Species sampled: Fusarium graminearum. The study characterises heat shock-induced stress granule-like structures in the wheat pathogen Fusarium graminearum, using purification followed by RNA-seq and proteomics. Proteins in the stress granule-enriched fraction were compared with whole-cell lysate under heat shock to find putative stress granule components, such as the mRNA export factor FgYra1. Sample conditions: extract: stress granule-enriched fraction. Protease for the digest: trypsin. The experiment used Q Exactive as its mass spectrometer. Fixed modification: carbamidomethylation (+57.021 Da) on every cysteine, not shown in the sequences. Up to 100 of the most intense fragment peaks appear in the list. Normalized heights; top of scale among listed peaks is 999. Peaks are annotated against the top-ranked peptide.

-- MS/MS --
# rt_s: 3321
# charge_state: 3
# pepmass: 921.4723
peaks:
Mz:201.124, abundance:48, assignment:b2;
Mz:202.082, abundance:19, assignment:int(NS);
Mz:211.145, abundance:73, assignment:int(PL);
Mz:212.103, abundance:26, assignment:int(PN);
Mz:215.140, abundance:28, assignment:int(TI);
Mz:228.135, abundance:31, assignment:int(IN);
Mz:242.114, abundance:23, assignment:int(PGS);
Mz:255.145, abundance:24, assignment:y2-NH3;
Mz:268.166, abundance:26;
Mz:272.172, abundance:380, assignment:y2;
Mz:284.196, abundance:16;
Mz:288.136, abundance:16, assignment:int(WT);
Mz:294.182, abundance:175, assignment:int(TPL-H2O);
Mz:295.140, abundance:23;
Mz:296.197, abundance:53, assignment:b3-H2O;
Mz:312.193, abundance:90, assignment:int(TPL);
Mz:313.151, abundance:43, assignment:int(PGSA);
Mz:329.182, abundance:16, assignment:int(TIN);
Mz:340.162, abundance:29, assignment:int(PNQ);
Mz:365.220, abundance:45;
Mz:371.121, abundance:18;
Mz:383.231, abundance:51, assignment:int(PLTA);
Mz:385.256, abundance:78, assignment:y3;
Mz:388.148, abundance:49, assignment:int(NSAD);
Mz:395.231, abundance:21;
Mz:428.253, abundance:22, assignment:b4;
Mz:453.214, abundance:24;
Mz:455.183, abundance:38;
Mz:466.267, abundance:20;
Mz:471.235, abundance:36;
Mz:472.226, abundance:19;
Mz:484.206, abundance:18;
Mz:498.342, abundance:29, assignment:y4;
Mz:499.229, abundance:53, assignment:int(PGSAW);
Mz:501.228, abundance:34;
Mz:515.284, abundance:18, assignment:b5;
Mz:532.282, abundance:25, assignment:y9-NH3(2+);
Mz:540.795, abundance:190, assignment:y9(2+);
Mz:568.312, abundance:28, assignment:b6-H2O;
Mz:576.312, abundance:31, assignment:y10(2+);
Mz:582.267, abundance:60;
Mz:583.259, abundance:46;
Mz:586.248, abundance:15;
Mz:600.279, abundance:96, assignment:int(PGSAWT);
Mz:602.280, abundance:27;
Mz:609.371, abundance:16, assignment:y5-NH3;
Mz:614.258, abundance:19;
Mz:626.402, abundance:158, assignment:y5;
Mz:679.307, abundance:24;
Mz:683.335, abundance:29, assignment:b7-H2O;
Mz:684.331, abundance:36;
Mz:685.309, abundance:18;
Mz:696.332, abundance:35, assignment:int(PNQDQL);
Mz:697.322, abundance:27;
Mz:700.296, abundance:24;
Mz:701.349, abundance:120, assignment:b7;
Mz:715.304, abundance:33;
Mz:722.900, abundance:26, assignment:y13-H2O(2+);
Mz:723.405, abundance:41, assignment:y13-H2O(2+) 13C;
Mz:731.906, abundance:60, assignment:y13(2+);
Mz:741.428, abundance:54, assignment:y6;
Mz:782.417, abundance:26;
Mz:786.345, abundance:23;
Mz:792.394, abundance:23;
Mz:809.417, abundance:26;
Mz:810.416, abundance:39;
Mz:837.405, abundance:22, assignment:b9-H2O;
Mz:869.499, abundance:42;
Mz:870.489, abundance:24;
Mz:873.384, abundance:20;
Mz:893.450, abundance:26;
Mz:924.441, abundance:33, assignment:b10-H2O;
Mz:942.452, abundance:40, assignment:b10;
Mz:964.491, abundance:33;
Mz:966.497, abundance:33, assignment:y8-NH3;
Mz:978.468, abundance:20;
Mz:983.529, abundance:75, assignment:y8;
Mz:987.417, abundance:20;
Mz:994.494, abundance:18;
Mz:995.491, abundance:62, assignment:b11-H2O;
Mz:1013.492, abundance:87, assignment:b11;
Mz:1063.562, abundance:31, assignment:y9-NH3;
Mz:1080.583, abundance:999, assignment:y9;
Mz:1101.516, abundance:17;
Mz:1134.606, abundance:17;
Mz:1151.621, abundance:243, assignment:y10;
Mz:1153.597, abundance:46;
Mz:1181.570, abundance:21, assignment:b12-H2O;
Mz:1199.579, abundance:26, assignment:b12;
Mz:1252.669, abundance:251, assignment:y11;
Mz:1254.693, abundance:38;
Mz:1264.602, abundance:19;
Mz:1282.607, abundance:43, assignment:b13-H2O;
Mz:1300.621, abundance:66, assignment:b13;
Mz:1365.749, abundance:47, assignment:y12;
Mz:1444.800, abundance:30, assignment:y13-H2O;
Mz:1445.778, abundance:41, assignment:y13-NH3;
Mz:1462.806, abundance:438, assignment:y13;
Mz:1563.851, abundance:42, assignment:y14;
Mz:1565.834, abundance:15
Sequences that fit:
1) VTINSADPGSAWTPLTAPNQDQLIPR	very strong, 99%
PTMs: none | Molecular formula: C121H192N34O40 | Calculated monoisotopic mass: 2761.4035 Da | Share of listed intensity explained: 81% | Backbone bonds with an ion: 18 of 25 | Protein match: Ww domain-containing oxidoreductase (FUG_LOCUS386925, A0A2H3H917) | Precursor neutral mass: 2761.395 Da | Residues the ladder does not order: V1-T2, I3-N4, A6-D7, P8-S10, N19-Q20, P25-R26